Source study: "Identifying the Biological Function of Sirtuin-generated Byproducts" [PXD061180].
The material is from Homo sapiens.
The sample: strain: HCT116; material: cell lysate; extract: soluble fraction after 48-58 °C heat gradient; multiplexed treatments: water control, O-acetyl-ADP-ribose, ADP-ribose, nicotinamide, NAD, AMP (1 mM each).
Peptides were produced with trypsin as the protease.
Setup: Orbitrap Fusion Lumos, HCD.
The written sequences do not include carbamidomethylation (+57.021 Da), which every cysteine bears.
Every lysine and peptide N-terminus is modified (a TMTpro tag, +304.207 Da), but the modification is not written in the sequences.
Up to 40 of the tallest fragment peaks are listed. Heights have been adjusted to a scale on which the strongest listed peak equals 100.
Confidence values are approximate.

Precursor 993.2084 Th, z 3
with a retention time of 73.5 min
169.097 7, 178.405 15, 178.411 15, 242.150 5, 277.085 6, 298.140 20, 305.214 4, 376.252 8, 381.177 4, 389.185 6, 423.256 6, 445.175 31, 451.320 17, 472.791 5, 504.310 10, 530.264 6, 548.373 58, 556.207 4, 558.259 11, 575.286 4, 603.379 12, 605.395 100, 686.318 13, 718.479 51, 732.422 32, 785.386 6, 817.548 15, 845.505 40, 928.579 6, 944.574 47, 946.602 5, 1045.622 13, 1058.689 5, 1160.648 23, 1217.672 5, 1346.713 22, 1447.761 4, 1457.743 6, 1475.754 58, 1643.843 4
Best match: AQVEIVTDGEEPAEM(ox)IQVLGPK (prob. 98%)
Modifications: oxidation on M15
Elemental formula: C118[13C]14H219N27[15N]4O43S
Matched intensity: 90%
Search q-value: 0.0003
Protein's organism: Homo sapiens
Precursor neutral mass: 2976.603 Da
Assigned peaks: 605.40 y3; 548.37 y2; 1475.75 b11; 718.48 y4; 944.57 b6; 845.51 b5; 732.42 b4; 445.18 int. PAEM(ox); 1160.65 b8; 1346.71 b10; 298.14 int. EPA; 451.32 y1; 817.55 y5; 686.32 int. PAEM(ox)IQ; 1045.62 b7; 603.38 b3; 558.26 int. PAEM(ox)I; 504.31 b2; 376.25 b1; 169.10 int. PA; 389.19 int. M(ox)IQ; 277.09 int. EM(ox); 928.58 y6-NH3; 1457.74 b11-H2O; 1217.67 b9; 242.15 int. IQ; 1058.69 y7; 1447.76 a11; 1643.84 b13; 305.21 intact tag